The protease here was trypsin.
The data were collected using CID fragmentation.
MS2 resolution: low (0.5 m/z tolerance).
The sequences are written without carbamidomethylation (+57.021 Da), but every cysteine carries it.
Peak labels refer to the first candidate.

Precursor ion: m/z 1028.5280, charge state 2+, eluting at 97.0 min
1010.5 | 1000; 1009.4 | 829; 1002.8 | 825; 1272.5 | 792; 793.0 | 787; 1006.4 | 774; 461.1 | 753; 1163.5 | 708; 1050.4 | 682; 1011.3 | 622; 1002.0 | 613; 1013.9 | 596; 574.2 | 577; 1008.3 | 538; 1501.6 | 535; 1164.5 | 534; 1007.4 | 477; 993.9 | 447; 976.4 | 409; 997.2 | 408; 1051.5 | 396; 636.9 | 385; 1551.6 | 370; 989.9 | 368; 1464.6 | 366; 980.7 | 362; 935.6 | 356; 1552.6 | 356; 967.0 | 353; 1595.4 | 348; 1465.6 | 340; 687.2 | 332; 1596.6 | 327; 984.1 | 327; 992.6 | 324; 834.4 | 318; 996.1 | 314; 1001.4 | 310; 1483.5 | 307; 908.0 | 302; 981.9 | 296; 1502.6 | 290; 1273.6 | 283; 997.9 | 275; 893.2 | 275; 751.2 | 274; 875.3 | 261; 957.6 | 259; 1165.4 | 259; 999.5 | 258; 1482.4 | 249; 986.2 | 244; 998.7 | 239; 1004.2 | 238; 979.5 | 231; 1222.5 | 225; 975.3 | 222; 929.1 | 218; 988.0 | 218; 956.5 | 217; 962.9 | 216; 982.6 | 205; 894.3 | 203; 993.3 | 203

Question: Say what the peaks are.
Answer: [(461.1, "y(4)+"), (574.2, "y(5)+"), (687.2, "y(6)+"), (834.4, "y(7)+"), (1050.4, "y(9)+"), (1163.5, "y(10)+"), (1464.6, "y(13)+"), (1551.6, "y(14)+"), (893.2, "b(8)+"), (1006.4, "b(9)+"), (1222.5, "b(11)+"), (1482.4, "b(13)+"), (875.3, "b(8)-H2O+"), (894.3, "b(8)+ iso1"), (1007.4, "b(9)+ iso1"), (1051.5, "y(9)+ iso1"), (1164.5, "y(10)+ iso1"), (1465.6, "y(13)+ iso1"), (1552.6, "y(14)+ iso1")]

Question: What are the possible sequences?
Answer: EDFLSSDVLDTFILSVQK
Estimated probability: 0.99
Could also be: -

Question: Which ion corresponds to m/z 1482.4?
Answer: m/z 1482.4 corresponds to b(13)+, i.e. the first 13 residues (EDFLSSDVLDTFI), charge 1+.

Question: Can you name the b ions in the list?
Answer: b8, b9, b11 and b13.